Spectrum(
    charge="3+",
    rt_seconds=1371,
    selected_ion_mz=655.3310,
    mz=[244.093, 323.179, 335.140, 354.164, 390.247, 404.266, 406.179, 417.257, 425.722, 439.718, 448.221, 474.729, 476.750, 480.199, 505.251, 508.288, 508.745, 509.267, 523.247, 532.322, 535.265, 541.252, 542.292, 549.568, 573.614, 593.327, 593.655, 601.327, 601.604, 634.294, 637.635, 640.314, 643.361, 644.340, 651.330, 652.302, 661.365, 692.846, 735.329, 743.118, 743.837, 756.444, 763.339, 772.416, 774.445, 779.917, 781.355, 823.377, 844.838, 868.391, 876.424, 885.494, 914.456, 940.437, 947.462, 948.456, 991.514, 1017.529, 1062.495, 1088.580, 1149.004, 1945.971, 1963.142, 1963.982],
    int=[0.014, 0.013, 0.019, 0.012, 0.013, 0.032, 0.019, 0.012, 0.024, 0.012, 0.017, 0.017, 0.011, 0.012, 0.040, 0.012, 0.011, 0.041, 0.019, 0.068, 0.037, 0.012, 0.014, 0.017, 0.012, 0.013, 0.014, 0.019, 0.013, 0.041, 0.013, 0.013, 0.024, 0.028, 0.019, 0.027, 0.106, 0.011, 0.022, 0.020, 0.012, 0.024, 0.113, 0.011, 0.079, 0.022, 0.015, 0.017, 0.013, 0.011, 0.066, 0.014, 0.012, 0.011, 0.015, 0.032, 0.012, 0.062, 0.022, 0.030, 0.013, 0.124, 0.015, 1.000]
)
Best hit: HS[Dehydrated]QAVEELADQLEQTKR
Match probability: 0.80
Fragment ions: 335.140: b3+; 404.266: y3+; 406.179: b4+; 505.251: b5+; 509.267: y8++; 532.322: y4+; 601.327: y10++; 634.294: b6+; 643.361: y5-H2O+; 644.340: y5-NH3+; 661.365: y5+; 756.444: y6-H2O+; 763.339: b7+; 774.445: y6+; 779.917: y13++; 876.424: b8+; 885.494: y7-NH3+; 947.462: b9+; 1017.529: y8+; 1062.495: b10+; 1088.580: y9+; 1963.982: precursor+

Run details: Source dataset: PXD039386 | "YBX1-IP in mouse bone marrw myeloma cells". Sample species: Mus musculus. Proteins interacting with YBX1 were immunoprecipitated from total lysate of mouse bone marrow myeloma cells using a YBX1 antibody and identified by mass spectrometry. The sample: material: bone marrow myeloma cells; treatment: immunoprecipitation with anti-YBX1 antibody; extract: YBX1 immunoprecipitate, in-gel trypsin digest. Digestion was done with trypsin. The peptide ions were fragmented by CID; the mass spectrometer was Q Exactive HF.